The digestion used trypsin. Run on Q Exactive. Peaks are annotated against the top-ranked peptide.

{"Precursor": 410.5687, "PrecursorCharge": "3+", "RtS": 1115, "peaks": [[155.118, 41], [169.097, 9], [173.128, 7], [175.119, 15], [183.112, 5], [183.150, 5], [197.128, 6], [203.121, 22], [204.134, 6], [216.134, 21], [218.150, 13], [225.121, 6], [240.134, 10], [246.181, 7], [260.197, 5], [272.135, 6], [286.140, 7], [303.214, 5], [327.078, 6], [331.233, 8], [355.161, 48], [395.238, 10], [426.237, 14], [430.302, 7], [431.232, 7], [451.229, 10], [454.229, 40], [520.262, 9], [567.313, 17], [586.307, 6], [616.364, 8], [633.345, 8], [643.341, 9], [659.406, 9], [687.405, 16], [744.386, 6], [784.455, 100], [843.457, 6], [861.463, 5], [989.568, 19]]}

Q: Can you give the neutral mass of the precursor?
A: 1228.684 Da, found by subtracting 1.00728 from the m/z and multiplying the difference by 3.

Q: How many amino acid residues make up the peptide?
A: 12 residues in total.

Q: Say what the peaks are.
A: 218.150 y_2, 331.233 y_3, 430.302 y_4, 616.364 y_6, 687.405 y_7, 784.455 y_8, 203.121 a_2, 240.134 internal PAA, 286.140 internal ADV, 355.161 internal PAAD, 454.229 internal PAADV, 567.313 internal PAADVI

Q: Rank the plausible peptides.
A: VMSKPAADVIAK (0.99)

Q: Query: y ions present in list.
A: y2, y3, y4, y6, y7 and y8.